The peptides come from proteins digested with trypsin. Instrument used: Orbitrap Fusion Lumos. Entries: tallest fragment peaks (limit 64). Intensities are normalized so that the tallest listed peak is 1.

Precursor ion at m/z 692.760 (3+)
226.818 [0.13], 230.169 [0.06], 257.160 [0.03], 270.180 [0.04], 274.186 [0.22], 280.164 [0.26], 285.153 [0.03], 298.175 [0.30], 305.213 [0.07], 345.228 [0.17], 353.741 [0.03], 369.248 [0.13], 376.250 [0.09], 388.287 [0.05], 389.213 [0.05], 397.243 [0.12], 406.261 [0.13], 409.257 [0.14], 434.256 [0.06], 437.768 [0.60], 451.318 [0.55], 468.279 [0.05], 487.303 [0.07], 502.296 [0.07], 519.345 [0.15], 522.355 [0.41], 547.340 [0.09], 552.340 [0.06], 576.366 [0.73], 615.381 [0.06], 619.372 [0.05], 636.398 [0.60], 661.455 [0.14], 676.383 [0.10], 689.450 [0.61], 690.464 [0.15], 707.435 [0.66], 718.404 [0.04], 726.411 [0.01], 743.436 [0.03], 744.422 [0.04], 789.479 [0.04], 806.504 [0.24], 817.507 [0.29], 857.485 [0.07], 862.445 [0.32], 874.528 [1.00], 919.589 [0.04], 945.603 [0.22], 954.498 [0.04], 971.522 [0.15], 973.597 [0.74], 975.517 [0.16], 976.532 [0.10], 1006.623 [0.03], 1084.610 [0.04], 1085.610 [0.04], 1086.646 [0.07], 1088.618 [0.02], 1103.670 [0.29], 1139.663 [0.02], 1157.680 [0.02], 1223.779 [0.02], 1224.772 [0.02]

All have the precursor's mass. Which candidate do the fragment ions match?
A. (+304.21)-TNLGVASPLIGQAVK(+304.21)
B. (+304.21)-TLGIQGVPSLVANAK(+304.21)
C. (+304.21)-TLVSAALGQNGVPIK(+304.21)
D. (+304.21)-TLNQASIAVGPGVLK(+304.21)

Chosen: B ((+304.21)-TLGIQGVPSLVANAK(+304.21)).

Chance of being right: 99%
Ion assignments: y1 451.32, y2 522.36, y3 636.40, y4 707.44, y5 806.50, y6 919.59, y7 1006.62, y8 1103.67, y8(2+) 552.34, b1 406.26, b2 519.35, b3 576.37, b4 689.45, b5 817.51, b6 874.53, b7 973.60, b9 1157.68, y3-NH3 619.37, y5-NH3 789.48, y8-NH3 1086.65, b9-H2O 1139.66, a4 661.46, a7 945.60, internal PSL-H2O 280.16, internal QGV 285.15, internal PSL 298.18, internal VPSL 397.24, internal PSLVA 468.28, intact tag 305.21